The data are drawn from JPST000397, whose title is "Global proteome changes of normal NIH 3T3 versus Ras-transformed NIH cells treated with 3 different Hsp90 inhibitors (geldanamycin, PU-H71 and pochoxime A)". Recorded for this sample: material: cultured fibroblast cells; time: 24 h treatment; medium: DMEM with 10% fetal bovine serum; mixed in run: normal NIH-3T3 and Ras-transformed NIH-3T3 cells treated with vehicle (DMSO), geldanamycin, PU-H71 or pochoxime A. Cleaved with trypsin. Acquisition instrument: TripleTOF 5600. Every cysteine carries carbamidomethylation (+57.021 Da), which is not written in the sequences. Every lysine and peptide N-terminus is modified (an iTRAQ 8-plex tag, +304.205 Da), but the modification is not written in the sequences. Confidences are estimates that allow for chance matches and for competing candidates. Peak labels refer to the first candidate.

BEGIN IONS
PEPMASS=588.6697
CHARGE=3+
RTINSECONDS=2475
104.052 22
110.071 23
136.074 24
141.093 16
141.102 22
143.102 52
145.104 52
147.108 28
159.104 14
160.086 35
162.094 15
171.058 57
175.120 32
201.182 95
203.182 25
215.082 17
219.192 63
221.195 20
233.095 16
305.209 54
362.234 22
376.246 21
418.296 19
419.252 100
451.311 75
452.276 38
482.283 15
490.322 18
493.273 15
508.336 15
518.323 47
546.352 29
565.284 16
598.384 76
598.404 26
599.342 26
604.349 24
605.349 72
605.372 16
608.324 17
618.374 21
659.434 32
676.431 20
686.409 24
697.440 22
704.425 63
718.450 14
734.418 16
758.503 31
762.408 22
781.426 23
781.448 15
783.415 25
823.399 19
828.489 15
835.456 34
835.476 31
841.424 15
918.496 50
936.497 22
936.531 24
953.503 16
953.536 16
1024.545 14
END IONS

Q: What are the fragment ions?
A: y1+ +K 451.311, y2+ +F 598.384, y3+ +V 697.440, y4+ +M 828.489, b1+ +N 419.252, b2+ +V 518.323, b3+ +S 605.349, b4+ +V 704.425, b5+ +M 835.456, b6+ +T 936.497, b4-H2O+ 686.409, b6-H2O+ 918.496, a2+ 490.322, M immonium 104.052, cleaved tag 305.209

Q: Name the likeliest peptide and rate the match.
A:
  NVSVMTMVFK (0.99)

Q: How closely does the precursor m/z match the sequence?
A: Computed m/z 588.6718, giving -3.5 ppm error.